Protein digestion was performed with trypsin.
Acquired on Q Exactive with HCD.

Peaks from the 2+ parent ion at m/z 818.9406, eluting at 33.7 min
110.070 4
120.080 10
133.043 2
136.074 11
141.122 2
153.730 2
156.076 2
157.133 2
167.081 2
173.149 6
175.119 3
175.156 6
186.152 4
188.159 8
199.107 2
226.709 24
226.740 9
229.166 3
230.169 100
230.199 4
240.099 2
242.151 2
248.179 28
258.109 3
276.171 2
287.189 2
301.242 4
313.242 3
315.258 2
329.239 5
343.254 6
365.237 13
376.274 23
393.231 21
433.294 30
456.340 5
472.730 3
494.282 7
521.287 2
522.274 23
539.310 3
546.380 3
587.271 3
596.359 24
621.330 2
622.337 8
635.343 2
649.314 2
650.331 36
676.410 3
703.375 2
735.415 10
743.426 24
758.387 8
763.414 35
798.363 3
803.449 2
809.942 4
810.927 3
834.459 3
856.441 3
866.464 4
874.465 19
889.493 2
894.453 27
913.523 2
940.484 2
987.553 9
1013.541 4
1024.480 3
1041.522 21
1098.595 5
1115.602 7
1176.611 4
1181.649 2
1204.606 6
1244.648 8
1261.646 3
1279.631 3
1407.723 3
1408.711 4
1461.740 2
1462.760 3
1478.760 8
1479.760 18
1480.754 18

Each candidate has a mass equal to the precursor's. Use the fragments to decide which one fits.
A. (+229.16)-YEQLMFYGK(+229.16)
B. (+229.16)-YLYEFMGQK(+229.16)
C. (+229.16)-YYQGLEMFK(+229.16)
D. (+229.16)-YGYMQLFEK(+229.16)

Final answer: A, (+229.16)-YEQLMFYGK(+229.16).

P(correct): 99%
Ion assignments: 120.080 [immonium F], 136.074 [immonium Y], 230.169 [tag ion], 240.099 [int EQ-H2O], 242.151 [int QL], 258.109 [int EQ], 365.237 [a(1)], 376.274 [y(1)], 393.231 [b(1)], 433.294 [y(2)], 494.282 [y(6) 2+], 522.274 [b(2)], 596.359 [y(3)], 622.337 [a(3)], 650.331 [b(3)], 735.415 [a(4)], 743.426 [y(4)], 763.414 [b(4)], 809.942 [p-H2O 2+], 866.464 [a(5)], 874.465 [y(5)], 894.453 [b(5)], 987.553 [y(6)], 1013.541 [a(6)], 1041.522 [b(6)], 1115.602 [y(7)], 1244.648 [y(8)]